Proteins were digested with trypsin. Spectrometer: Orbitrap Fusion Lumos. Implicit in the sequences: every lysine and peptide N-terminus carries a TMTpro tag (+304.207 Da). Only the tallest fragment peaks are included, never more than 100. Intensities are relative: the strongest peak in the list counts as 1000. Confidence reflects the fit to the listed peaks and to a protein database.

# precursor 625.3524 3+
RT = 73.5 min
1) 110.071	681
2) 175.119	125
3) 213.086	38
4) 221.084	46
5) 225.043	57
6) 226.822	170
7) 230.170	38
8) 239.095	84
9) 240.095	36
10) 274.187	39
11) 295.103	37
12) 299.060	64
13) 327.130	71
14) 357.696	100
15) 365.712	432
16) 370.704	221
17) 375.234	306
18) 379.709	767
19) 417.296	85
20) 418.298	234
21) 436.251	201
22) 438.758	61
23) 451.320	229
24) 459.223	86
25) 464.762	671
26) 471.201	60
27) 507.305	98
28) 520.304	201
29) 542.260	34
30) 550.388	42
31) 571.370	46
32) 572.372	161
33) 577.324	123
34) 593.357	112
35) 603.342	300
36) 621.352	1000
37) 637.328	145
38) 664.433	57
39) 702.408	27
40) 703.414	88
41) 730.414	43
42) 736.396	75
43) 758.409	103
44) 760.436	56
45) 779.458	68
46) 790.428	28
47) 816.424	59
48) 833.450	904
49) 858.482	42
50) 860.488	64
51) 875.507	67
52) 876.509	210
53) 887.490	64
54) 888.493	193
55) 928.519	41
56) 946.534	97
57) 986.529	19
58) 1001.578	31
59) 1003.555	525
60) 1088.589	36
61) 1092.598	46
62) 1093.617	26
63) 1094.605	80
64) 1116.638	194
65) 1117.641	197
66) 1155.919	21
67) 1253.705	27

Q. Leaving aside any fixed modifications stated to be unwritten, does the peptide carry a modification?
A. Yes, specifically deamidation on N12.

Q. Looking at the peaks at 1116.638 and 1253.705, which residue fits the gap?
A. The spacing of 137.067 matches histidine (H), whose residue mass is 137.059.

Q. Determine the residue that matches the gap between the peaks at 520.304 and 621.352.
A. The gap comes to 101.048. The residue that fits is threonine (T), residue mass 101.048.

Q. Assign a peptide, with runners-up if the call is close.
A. GGTTHLGLPVFN(+0.98)TVR
Posterior probability: 98%
Could also be: nothing close

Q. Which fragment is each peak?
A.
* 175.119 = y1
* 274.187 = y2
* 375.234 = y3
* 637.328 = y5
* 736.396 = y6
* 833.450 = y7
* 946.534 = y8
* 1003.555 = y9
* 1116.638 = y10
* 1253.705 = y11
* 520.304 = b3
* 621.352 = b4
* 758.409 = b5
* 379.709 = b5²⁺
* 436.251 = b6²⁺
* 928.519 = b7
* 464.762 = b7²⁺
* 816.424 = y7-NH3
* 986.529 = y9-NH3
* 603.342 = b4-H2O
* 370.704 = b5-H2O²⁺
* 593.357 = a4
* 730.414 = a5
* 459.223 = PVFN(+0.98) internal
* 110.071 = H immonium
* 1117.641 = y10 isotope

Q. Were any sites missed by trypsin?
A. Zero.

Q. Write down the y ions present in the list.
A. y1, y2, y3, y5, y6, y7, y8, y9, y10 and y11.

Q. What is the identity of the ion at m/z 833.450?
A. It is y7 at m/z 833.450: the last 7 residues (PVFNTVR), charge 1+.

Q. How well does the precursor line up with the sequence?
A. Theory gives m/z 625.3534; the error is then -1.5 ppm.